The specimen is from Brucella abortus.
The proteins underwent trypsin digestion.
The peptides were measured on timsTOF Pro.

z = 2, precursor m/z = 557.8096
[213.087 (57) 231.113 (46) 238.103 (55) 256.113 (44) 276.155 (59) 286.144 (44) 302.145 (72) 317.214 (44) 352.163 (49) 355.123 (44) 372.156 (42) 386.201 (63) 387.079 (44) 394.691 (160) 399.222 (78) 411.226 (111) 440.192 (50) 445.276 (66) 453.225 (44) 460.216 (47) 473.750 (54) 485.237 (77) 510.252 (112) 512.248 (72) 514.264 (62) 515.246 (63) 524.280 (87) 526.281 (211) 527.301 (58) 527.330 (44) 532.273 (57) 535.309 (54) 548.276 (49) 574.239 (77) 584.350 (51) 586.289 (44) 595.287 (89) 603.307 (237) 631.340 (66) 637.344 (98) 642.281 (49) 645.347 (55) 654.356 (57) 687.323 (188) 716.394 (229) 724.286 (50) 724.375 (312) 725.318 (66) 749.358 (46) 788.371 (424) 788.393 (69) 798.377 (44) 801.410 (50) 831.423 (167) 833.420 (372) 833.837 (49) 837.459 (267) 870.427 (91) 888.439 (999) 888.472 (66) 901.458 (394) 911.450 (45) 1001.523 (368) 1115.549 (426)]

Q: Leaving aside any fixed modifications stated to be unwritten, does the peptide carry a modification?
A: None.

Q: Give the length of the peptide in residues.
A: 10 residues in total.

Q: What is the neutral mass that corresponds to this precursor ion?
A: The value is 1113.605 Da, the product of (m/z − 1.00728) and 2.

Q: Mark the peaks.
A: 276.155 -> y2, 386.201 -> y3-H2O, 399.222 -> b4, 514.264 -> y4-H2O, 515.246 -> y4-NH3, 532.273 -> y4, 586.289 -> y5-NH3, 603.307 -> y5, 716.394 -> y6, 831.423 -> y7, 870.427 -> y8-H2O, 888.439 -> y8, 1001.523 -> y9

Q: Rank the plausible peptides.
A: LLGDLAQQEK
Reliability: secure
Apparently also in the isolation window: DVITIDHM(ox)R, 2+, precursor 558.28. Ions: 574.239 -> y4, 687.323 -> y5, 788.371 -> y6, 901.458 -> y7